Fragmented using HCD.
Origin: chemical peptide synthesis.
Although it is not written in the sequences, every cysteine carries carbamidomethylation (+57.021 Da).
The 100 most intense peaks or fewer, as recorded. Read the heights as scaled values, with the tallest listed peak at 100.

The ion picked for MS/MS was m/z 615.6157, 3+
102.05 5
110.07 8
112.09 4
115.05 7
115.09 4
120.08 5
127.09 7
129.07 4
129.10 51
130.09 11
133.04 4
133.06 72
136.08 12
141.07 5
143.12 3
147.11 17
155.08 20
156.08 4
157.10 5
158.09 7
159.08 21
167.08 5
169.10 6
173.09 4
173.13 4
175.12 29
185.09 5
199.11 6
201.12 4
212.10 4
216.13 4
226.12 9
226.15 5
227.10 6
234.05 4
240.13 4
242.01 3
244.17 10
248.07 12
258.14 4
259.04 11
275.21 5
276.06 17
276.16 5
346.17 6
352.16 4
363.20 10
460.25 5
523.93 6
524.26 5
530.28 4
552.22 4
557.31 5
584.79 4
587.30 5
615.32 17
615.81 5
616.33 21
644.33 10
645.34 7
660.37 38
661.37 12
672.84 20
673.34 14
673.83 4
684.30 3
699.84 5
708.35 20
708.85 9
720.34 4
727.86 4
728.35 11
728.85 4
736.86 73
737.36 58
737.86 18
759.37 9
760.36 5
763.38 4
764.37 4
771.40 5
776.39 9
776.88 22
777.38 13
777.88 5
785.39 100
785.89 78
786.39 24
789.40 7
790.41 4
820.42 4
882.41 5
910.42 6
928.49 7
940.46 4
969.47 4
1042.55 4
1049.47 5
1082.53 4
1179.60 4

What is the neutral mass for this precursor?
In daltons, 1843.825, from (m/z − 1.00728) × 3.

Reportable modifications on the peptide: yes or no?
The answer is no.

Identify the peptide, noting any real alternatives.
DCPGAGNNNREPSISTR
Reliability: near certain, 99%

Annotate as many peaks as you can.
102.05 [immonium E], 112.09 [immonium R-NH3], 127.09 [PG-CO internal], 129.07 [GA internal], 133.04 [immonium C(cam)], 155.08 [PG internal], 157.10 [PS-CO internal], 158.09 [y1-NH3], 167.08 [PS-H2O internal], 173.13 [SI-CO internal], 175.12 [y1], 185.09 [PS internal], 199.11 [EP-CO internal], 201.12 [SI internal], 226.12 [PGA internal], 227.10 [EP internal], 248.07 [a2], 276.06 [b2], 276.16 [y2], 346.17 [y3-NH3], 363.20 [y3], 523.93 [y15³⁺], 524.26 [y15³⁺ iso1], 530.28 [y9²⁺], 587.30 [y10²⁺], 644.33 [y11²⁺], 660.37 [y6], 661.37 [y6 iso1], 672.84 [y12²⁺], 673.34 [y12²⁺ iso1], 699.84 [y13-NH3²⁺], 708.35 [y13²⁺], 708.85 [y13²⁺ iso1], 727.86 [y14-H2O²⁺], 728.35 [y14-NH3²⁺], 728.85 [y14-NH3²⁺ iso1], 736.86 [y14²⁺], 737.36 [y14²⁺ iso1], 737.86 [y14²⁺ iso2], 771.40 [y7-H2O], 776.39 [y15-H2O²⁺], 776.88 [y15-NH3²⁺], 777.38 [y15-NH3²⁺ iso1], 777.88 [y15-NH3²⁺ iso2], 785.39 [y15²⁺], 785.89 [y15²⁺ iso1], 786.39 [y15²⁺ iso2], 789.40 [y7], 790.41 [y7 iso1], 928.49 [y8-NH3], 1042.55 [y9-NH3]